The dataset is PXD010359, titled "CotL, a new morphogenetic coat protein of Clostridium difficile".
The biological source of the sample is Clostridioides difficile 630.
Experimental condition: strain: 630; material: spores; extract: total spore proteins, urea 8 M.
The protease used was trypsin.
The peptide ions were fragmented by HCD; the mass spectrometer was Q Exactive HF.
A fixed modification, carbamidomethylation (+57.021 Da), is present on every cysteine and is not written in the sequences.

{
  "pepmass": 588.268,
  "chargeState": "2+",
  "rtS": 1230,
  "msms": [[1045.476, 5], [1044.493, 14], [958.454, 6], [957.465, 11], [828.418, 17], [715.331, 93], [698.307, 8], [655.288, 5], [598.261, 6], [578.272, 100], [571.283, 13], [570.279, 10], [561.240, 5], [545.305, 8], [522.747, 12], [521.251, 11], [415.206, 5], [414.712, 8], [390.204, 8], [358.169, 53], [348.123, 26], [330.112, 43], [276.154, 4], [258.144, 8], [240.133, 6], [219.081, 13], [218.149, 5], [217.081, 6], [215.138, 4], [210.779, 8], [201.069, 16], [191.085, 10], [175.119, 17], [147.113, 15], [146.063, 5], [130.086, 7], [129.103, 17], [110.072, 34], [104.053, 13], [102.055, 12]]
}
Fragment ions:
ion	m/z
imm(E)	102.055
imm(M)	104.053
imm(H)	110.072
y1	175.119
a2	191.085
b2-H2O	201.069
int. SE	217.081
b2	219.081
b3-H2O	330.112
b3	348.123
y6^2	358.169
y7^2	414.712
y4	521.251
y9^2	522.747
y5-NH3	561.240
y5	578.272
b5	598.261
b6	655.288
y6-NH3	698.307
y6	715.331
y7	828.418
y8	957.465
y9	1044.493
Shortlist:
#1 MSEIHGMSQR: very high
Molecular formula: C46H78N16O16S2
Calculated mass: 1174.5223 Da
Matched intensity: 80%
Bond coverage: 7 of 9
Source protein: Indole pyruvate ferredoxin/flavodoxin oxidoreductase (iorB, Q181W6)
Protein positions: 35-44
Neutral mass: 1174.521 Da
Order not shown by the fragments: M7-Q9